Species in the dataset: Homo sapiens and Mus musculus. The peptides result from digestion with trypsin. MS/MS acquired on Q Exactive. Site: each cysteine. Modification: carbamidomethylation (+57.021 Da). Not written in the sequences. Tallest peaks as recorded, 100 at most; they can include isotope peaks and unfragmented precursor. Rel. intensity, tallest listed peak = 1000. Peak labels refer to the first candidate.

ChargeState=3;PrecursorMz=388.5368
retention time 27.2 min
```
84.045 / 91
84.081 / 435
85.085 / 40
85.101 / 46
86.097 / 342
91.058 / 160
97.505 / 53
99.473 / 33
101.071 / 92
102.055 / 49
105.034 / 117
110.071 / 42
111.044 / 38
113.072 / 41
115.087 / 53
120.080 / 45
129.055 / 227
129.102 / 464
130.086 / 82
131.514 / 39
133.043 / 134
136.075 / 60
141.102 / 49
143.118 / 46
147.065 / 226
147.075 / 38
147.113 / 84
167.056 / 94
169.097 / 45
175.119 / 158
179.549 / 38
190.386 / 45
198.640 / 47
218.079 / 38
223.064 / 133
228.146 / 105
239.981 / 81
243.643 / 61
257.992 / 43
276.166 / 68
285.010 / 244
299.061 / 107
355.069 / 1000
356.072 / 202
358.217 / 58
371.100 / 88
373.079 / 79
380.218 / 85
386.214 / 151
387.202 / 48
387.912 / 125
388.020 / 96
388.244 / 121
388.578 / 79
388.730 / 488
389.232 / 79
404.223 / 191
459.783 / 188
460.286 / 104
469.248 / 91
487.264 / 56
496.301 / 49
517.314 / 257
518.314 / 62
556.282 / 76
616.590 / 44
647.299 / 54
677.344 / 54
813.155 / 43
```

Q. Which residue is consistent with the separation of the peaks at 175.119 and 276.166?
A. For a gap of 101.047, the match is threonine (T), with residue mass 101.048.

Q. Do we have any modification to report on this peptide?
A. None to report.

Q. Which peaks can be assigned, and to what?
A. 175.119 is y1; 276.166 is y2; 404.223 is y3; 517.314 is y4; 677.344 is y5; 386.214 is b4; 487.264 is b5; 647.299 is b6; 469.248 is b5-H2O; 84.045 is imm. Q-NH3; 86.097 is imm. L/I; 101.071 is imm. Q; 133.043 is imm. C(cam); 518.314 is y4 13C

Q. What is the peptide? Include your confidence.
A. RSAATCLQTR 99%

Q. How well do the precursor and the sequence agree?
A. The m/z calculates to 388.5365, so the error is +0.8 ppm.

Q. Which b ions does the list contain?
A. b4, b5 and b6.

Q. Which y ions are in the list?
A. y1, y2, y3, y4 and y5.

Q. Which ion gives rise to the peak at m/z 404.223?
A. m/z 404.223 is due to y3, that is, the last 3 residues (QTR), charge 1+.